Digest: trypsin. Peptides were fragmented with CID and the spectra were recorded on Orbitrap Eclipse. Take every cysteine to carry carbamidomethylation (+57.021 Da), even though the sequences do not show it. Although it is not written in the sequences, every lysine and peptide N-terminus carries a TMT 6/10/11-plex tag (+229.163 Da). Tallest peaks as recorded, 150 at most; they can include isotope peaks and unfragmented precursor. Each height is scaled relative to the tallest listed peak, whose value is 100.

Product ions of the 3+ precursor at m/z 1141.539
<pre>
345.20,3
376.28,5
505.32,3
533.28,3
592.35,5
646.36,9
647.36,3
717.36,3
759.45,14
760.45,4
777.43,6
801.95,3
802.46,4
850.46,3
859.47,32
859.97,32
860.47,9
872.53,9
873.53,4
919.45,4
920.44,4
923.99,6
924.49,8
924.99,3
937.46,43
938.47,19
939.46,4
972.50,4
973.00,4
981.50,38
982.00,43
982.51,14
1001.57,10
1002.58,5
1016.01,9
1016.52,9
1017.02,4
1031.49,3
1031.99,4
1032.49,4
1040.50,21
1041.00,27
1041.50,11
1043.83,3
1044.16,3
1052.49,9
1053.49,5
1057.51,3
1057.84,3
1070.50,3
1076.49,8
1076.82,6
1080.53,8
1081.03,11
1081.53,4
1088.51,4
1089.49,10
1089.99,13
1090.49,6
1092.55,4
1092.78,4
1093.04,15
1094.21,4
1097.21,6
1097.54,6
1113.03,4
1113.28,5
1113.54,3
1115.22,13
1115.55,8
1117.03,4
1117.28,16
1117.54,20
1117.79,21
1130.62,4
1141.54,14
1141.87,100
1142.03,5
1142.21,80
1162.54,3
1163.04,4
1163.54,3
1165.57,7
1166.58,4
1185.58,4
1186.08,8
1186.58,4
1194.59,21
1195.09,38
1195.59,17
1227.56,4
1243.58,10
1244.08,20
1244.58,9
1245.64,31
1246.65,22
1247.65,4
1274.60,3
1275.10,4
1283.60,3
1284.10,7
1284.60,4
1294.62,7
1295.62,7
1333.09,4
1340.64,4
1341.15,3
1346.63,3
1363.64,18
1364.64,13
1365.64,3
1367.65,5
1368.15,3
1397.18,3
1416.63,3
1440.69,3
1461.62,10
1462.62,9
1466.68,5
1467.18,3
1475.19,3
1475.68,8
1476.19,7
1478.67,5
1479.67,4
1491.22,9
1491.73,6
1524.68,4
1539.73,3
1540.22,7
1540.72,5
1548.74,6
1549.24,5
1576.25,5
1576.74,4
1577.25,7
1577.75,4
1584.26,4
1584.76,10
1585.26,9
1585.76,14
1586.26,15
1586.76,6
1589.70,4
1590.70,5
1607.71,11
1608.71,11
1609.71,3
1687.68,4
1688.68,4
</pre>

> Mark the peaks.
y1 +K = 376.28, y2 +E = 505.32, y3 +S = 592.35, y5 +GQ = 777.43, y6 +C = 937.46, y7 +D = 1052.49, y8 +L = 1165.57, y9 +E = 1294.62, y10 +S[Phospho] = 1461.62, y14++ = 1089.49, y22++ = 1539.73, b1 +D = 345.20, b3 +TS = 533.28, b4 +L = 646.36, b5 +I = 759.45, b6 +I = 872.53, b7 +E = 1001.57, b8 +E = 1130.62, b9 +D = 1245.64, b10++ +K = 801.95, b11++ +D = 859.47, b12++ +E = 923.99, b13++ +D = 981.50, b17++ = 1243.58, y6-H2O = 919.45, y6-NH3 = 920.44, y10-H3PO4 = 1363.64, y11-H3PO4 = 1478.67, y12-H3PO4 = 1607.71, y12-H2O = 1687.68, y14-H3PO4++ = 1040.50, y16-H3PO4++ = 1162.54, y18-H3PO4++ = 1283.60, b11-H2O++ = 850.46, b13-H2O++ = 972.50, b14-H3PO4++ = 1016.01, b15-H3PO4++ = 1080.53, b17-H3PO4++ = 1194.59, b18-H3PO4++ = 1274.60, b22-H3PO4++ = 1475.19, prec+++ = 1141.54, int. EDKD = 717.36, b4 iso1 = 647.36, b5 iso1 = 760.45, b10++ iso1 = 802.46, b11++ iso1 = 859.97, b11++ iso2 = 860.47, b6 iso1 = 873.53, b12++ iso1 = 924.49, b12++ iso2 = 924.99, y6 iso1 = 938.47, y6 iso2 = 939.46, b13-H2O++ iso1 = 973.00, b13++ iso1 = 982.00, b13++ iso2 = 982.51, b7 iso1 = 1002.58, b14-H3PO4++ iso1 = 1016.52, b14-H3PO4++ iso2 = 1017.02, y14-H3PO4++ iso1 = 1041.00, y14-H3PO4++ iso2 = 1041.50, y7 iso1 = 1053.49, b15-H3PO4++ iso1 = 1081.03, b15-H3PO4++ iso2 = 1081.53, y14++ iso1 = 1089.99, y14++ iso2 = 1090.49, y16-H3PO4++ iso1 = 1163.04, y16-H3PO4++ iso2 = 1163.54, y8 iso1 = 1166.58, b17-H3PO4++ iso1 = 1195.09, b17-H3PO4++ iso2 = 1195.59, b17++ iso1 = 1244.08, b17++ iso2 = 1244.58, b9 iso1 = 1246.65, b9 iso2 = 1247.65, b18-H3PO4++ iso1 = 1275.10, y18-H3PO4++ iso1 = 1284.10, y18-H3PO4++ iso2 = 1284.60, y9 iso1 = 1295.62, y10-H3PO4 iso1 = 1364.64, y10-H3PO4 iso2 = 1365.64, y10 iso1 = 1462.62, b22-H3PO4++ iso1 = 1475.68, b22-H3PO4++ iso2 = 1476.19, y11-H3PO4 iso1 = 1479.67, y22++ iso1 = 1540.22, y22++ iso2 = 1540.72, y12-H3PO4 iso1 = 1608.71, y12-H3PO4 iso2 = 1609.71, y12-H2O iso1 = 1688.68

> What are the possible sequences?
{"DTSLIIEEDKDEDS[Phospho]ELDCGQSEK": "99%"}